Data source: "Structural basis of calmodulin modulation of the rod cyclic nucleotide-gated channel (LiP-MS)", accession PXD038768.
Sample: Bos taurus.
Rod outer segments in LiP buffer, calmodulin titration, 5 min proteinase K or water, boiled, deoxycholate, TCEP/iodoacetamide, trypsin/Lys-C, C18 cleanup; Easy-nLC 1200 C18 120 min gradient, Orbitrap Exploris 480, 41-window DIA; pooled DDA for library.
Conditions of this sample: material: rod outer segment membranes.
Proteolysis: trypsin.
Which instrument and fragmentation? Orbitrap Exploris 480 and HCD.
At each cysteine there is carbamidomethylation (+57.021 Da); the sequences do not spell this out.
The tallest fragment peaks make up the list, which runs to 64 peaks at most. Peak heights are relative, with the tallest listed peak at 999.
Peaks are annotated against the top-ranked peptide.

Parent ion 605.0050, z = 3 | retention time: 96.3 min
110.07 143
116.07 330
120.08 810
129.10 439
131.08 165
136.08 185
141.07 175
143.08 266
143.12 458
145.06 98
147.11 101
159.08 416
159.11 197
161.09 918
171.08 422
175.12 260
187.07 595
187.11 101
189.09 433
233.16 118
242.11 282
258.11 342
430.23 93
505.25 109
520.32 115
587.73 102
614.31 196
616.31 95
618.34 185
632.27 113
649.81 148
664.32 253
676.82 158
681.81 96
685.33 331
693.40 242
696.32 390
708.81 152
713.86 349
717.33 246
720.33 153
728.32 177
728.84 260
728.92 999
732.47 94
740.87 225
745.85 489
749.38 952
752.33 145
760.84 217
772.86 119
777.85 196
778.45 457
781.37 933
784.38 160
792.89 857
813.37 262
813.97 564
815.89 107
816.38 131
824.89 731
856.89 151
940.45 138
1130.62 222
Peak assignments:
| m/z | ion |
|---|---|
| 175.12 | y1 |
| 520.32 | y4 |
| 732.47 | y6 |
| 1130.62 | y10 |
| 693.40 | y12++ |
| 728.92 | y13++ |
| 778.45 | y14++ |
| 813.97 | y15++ |
| 187.07 | b2 |
| 258.11 | b3 |
| 159.08 | a2 |
| 120.08 | imm. F |
Interpretation: GEAVAVRPGEDVLFVVR (99%)
Molecular formula: C81H133N23O24; Mass error: +2.1 ppm; Backbone bonds with an ion: 8 of 16; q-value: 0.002; Source protein: VPS10 domain-containing receptor SorCS2 (SORCS2, A0A3Q1MCZ0); Protein's organism: Bos taurus; Measured neutral mass: 1811.993 Da; Residues the ladder does not order: G1-E2, V6-R7, P8-D11, V12-L13, F14-V16